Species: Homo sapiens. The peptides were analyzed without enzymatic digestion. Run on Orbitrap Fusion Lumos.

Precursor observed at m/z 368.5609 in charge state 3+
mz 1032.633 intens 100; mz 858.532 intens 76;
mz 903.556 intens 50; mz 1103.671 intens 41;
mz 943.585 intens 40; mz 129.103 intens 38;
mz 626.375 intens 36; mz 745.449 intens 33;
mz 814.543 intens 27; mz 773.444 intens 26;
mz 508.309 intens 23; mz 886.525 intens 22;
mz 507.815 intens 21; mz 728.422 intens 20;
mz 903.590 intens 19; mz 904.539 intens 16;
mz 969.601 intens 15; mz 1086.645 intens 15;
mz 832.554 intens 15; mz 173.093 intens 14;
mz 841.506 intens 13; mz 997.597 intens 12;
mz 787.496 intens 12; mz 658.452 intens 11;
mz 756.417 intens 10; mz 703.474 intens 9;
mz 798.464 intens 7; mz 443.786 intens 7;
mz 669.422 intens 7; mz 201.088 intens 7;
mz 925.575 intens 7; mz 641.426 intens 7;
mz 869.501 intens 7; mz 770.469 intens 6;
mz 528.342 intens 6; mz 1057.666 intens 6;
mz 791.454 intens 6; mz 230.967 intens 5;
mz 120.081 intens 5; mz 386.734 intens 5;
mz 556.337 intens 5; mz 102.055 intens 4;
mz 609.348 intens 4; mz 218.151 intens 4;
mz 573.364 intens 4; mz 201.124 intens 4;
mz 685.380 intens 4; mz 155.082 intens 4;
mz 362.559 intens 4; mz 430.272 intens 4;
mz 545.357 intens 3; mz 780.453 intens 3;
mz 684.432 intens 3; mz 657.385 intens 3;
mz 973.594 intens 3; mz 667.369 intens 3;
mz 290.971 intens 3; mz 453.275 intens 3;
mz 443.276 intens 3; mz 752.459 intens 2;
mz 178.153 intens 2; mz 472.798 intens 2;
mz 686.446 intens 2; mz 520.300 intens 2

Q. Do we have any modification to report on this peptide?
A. None.

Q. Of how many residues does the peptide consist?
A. The peptide is 9 residues long.

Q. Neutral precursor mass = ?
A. 1102.661 Da, calculated as (m/z − 1.00728) × 3.

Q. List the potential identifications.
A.
1. AEIRRFIKA [99%]

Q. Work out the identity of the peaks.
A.
y2 218.15
y7 903.59
y8 1032.63
b2 201.09
b5 626.38
b6 773.44
b7 886.53
b8++ 507.82
y2-NH3 201.12
y7-NH3++ 443.79
y8-NH3++ 508.31
b5-NH3 609.35
b6-NH3 756.42
b7-NH3 869.50
b8-NH3 997.60
a2 173.09
a6 745.45
a7 858.53
parent-H2O+++ 362.56
parent 1103.67
RFIK internal 545.36
IRRF internal 573.36
imm(E) 102.06
imm(F) 120.08

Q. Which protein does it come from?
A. Chromodomain-helicase-DNA-binding protein 2 (CHD2, O14647), residues 1134 to 1142.

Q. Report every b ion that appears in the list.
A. b2, b5, b6, b7 and b8.

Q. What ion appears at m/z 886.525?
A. m/z 886.525 corresponds to b7, i.e. the first 7 residues (AEIRRFI), charge 1+.

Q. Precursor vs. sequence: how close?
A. Theoretical m/z = 368.5610, thus error = -0.2 ppm.